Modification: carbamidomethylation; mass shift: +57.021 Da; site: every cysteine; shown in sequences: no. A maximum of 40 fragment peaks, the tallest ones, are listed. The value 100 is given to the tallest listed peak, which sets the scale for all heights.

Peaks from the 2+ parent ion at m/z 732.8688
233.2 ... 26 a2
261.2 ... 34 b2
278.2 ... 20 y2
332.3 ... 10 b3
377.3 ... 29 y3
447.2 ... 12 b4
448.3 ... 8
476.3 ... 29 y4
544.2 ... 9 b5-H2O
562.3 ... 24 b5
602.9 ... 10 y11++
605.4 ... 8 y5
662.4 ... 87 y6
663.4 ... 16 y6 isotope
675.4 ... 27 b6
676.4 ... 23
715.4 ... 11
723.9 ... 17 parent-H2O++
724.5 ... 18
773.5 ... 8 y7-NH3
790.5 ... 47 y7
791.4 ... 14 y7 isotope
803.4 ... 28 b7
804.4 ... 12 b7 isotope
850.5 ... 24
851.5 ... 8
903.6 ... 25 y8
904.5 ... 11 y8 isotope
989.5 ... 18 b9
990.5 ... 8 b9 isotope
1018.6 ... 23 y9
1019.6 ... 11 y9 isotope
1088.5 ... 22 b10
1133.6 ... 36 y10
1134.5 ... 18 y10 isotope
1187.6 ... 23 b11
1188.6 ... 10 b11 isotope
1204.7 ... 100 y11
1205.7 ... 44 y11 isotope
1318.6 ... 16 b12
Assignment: IFADDLQGEVVMK
Match confidence: secure, 99%
Error: -6.8 ppm | Bonds covered: 11 of 12 | Taxon: Prymnesium parvum | Residues the ladder does not order: I1-F2

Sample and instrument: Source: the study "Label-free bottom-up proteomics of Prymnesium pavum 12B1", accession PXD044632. Sampled organism(s): Prymnesium parvum. Sample details: strain: 12B1; material: lyophilized cell pellet; extract: tryptic peptides (urea/SDS lysate). The sample was digested using trypsin. Data were collected with CID fragmentation on Orbitrap Fusion. Fragment m/z values are accurate only to about 0.5.